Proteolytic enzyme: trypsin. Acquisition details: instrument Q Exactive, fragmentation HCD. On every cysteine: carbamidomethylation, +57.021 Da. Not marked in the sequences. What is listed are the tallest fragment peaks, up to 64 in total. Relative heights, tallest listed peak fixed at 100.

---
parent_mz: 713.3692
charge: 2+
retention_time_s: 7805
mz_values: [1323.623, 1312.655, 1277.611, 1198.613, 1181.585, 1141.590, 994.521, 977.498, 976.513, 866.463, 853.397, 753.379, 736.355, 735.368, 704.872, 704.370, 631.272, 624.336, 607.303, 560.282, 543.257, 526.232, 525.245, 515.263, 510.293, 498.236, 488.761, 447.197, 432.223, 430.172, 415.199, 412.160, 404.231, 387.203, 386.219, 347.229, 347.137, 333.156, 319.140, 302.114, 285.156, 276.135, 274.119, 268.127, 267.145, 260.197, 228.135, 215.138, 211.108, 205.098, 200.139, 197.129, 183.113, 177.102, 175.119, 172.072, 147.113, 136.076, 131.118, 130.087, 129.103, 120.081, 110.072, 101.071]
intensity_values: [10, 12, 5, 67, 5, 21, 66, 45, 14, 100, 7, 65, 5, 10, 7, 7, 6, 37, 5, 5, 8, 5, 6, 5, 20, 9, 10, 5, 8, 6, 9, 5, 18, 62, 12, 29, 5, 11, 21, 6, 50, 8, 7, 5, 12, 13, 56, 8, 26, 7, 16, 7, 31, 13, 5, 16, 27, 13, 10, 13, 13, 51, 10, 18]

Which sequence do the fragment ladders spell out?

The 2+ precursor ion, m/z 713.3692, has neutral mass 1424.724 Da.

y ladder as read from the C-terminus, with water plus a proton (19.018) as the base:
y1 147.113: +128.095 = K
y2 260.197: +113.084 = L/I
y3 347.229: +87.032 = S
y4 510.293: +163.064 = Y
y5 624.336: +114.043 = N
y6 753.379: +129.043 = E
y7 866.463: +113.084 = L/I
y8 994.521: +128.058 = Q
y9 1141.590: +147.069 = F
y10 1198.613: +57.023 = G
y11 1312.655: +114.042 = N
Last y -> MH+ (whole peptide): 113.08 = L/I

b ladder, starting at 1.007 for a proton, read from the N-terminus:
b2 228.135: +227.128 = maybe A + R, or L/I + N, or Q + V; order not shown
b3 285.156: +57.021 = G
b4 432.223: +147.067 = F
b5 560.282: +128.059 = Q

It matches LNGFQLENYSLK, which is 1424.730 Da by calculation. These steps cannot tell L from I.

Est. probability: 0.99
Assignments: 101.071 -> imm. Q, 120.081 -> imm. F, 129.103 -> y1-H2O, 130.087 -> y1-NH3, 136.076 -> imm. Y, 147.113 -> y1, 172.072 -> int. NG, 177.102 -> int. GF-CO, 200.139 -> a2, 205.098 -> int. GF, 211.108 -> b2-NH3, 228.135 -> b2, 260.197 -> y2, 267.145 -> b3-H2O, 268.127 -> b3-NH3, 276.135 -> int. FQ, 285.156 -> b3, 319.140 -> int. NGF, 333.156 -> int. GFQ, 347.229 -> y3, 404.231 -> a4, 415.199 -> b4-NH3, 432.223 -> b4, 447.197 -> int. NGFQ, 488.761 -> y8-H2O²⁺, 510.293 -> y4, 543.257 -> b5-NH3, 560.282 -> b5, 607.303 -> y5-NH3, 624.336 -> y5, 704.370 -> parent-H2O²⁺, 704.872 -> parent-H2O²⁺ 13C, 735.368 -> y6-H2O, 736.355 -> y6-NH3, 753.379 -> y6, 866.463 -> y7, 976.513 -> y8-H2O, 977.498 -> y8-NH3, 994.521 -> y8, 1141.590 -> y9, 1181.585 -> y10-NH3, 1198.613 -> y10, 1312.655 -> y11